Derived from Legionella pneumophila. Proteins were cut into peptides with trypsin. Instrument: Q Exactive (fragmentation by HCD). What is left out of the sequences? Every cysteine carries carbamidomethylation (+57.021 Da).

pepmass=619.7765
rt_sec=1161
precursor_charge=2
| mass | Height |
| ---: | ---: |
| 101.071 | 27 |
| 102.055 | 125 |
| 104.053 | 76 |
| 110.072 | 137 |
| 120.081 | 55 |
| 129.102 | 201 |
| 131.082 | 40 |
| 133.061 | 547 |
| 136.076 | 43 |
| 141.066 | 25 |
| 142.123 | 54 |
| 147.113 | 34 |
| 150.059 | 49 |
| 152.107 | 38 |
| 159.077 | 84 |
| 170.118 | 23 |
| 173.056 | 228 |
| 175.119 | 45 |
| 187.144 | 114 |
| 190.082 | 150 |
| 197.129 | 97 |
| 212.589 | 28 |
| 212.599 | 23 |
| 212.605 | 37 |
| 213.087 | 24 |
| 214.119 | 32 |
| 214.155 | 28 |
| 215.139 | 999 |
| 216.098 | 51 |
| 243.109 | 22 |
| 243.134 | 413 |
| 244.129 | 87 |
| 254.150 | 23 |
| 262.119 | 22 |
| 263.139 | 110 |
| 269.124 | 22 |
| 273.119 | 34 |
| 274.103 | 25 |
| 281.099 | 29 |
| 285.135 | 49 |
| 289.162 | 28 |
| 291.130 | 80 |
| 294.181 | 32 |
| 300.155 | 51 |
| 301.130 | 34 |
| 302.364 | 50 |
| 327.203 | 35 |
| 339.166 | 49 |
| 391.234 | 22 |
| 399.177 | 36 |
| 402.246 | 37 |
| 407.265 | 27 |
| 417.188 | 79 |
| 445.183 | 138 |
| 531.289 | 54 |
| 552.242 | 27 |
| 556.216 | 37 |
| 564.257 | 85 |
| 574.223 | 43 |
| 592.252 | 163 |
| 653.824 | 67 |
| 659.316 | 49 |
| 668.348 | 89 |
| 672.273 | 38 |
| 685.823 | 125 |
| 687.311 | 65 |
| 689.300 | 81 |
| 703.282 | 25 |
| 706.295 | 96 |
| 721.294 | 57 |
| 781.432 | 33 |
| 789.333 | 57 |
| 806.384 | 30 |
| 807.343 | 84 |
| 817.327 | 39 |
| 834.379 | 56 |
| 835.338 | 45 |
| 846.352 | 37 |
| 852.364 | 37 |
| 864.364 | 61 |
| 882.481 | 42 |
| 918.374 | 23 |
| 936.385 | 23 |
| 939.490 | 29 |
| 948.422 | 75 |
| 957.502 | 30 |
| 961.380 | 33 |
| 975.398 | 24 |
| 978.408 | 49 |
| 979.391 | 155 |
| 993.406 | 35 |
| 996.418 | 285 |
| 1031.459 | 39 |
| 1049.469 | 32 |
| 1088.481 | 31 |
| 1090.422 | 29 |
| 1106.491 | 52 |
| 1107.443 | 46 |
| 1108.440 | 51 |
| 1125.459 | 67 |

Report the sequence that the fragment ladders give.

With a charge of 2+, the precursor at m/z 619.7765 amounts to 1237.538 Da as a neutral molecule.

Stepping through the y ions from the C-terminus, beginning from water plus a proton (19.018):
y1 133.061: +114.043 = N
y2 190.082: +57.021 = G
y3 291.130: +101.048 = T
y5 552.242: +261.112 = a gap that fits F + N (order open)
y6 689.300: +137.058 = H
y7 852.364: +163.064 = Y
y9 996.418: +144.054 = a gap that fits G + S (order open)
y10 1125.459: +129.041 = E
MH+ exceeds the last y ion by 113.09, corresponding to L/I

Series: b; read from: N-terminus; start: a proton (1.007):
b2 243.134: +242.127 = a gap that fits E + L/I, or K + N (order open)
b3 300.155: +57.021 = G
b 687.311: +387.156 = a gap, not read here
b 834.379: +147.068 = F
b 948.422: +114.043 = N
b 1049.469: +101.047 = T
b 1106.491: +57.022 = G
MH+ - H2O - last b ion: 114.04 = N

Given the precursor mass, the b ion at 300.155 and the y ion at 852.364 break bonds that are 87.03 apart: S

Matched peptide: LEGSYHFNTGN. Calculated mass: 1237.536 Da. Telling L from I takes more than these masses.

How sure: 99%
Ions assigned: y1 +N = 133.061; y2 +G = 190.082; y3 +T = 291.130; y5 +FN = 552.242; y6 +H = 689.300; y7 +Y = 852.364; y9 +GS = 996.418; y10 +E = 1125.459; b2 +LE = 243.134; b3 +G = 300.155; b6 +SYH = 687.311; b7 +F = 834.379; b8 +N = 948.422; b9 +T = 1049.469; b10 +G = 1106.491; y2-NH3 = 173.056; y3-H2O = 273.119; y3-NH3 = 274.103; y6-NH3 = 672.273; y7-NH3 = 835.338; y9-H2O = 978.408; y9-NH3 = 979.391; y10-H2O = 1107.443; y10-NH3 = 1108.440; b9-H2O = 1031.459; b10-H2O = 1088.481; a2 = 215.139; a6 = 659.316; a7 = 806.384; TG-CO internal = 131.082; TG-H2O internal = 141.066; TG internal = 159.077; NT internal = 216.098; FN internal = 262.119; HF internal = 285.135; YH internal = 301.130; HFN internal = 399.177; GSYH internal = 445.183; E immonium = 102.055; H immonium = 110.072; F immonium = 120.081; Y immonium = 136.076